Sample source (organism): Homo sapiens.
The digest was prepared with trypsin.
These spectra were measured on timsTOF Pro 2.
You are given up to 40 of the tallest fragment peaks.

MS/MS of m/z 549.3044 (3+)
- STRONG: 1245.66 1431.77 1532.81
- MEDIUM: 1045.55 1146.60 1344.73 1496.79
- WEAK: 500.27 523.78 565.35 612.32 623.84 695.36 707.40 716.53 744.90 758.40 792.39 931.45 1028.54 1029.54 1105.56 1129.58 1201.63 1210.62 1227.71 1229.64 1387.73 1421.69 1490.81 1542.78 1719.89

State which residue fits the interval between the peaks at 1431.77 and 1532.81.
A gap of 101.04 fits threonine (T), residue mass 101.05.

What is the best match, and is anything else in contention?
LTSVVTPRPFGSQTR 99%

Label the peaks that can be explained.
{"758.40": "y14-NH3(2+)", "792.39": "y7", "1045.55": "y9", "1146.60": "y10", "1245.66": "y11", "1344.73": "y12", "1431.77": "y13", "1532.81": "y14"}

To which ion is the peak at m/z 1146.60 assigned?
m/z 1146.60 is assigned as y10, that is, the last 10 residues (TPRPFGSQTR), charge 1+.

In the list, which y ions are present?
y7, y9, y10, y11, y12, y13 and y14.

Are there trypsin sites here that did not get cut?
It has none.